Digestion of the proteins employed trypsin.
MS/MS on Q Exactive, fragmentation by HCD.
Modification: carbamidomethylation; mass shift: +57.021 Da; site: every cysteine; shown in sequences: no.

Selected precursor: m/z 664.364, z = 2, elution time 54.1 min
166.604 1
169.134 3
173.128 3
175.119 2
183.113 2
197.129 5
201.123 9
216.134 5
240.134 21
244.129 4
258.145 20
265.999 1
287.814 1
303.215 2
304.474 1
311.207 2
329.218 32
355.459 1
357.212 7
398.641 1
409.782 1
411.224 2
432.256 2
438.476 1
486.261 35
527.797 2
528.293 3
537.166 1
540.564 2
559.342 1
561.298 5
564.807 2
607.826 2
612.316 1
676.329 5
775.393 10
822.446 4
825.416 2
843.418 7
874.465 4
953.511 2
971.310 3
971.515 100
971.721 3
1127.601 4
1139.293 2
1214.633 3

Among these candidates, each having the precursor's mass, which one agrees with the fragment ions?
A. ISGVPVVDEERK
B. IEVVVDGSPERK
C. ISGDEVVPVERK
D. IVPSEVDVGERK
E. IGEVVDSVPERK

Option A. How many b and y ions match? 14 for A, 4 for B, 7 for C, 4 for D and 4 for E.

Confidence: 99%
Marked peaks: int. VP-CO = 169.134, a2 = 173.128, b2-H2O = 183.113, int. VP = 197.129, b2 = 201.123, b3-H2O = 240.134, int. SGV = 244.129, b3 = 258.145, y2 = 303.215, a4 = 329.218, b4 = 357.212, int. PVVD = 411.224, y3 = 432.256, y8(2+) = 486.261, y4 = 561.298, y11(2+) = 607.826, y5 = 676.329, y6 = 775.393, y7 = 874.465, y8-H2O = 953.511, y8 = 971.515, y10 = 1127.601, y11 = 1214.633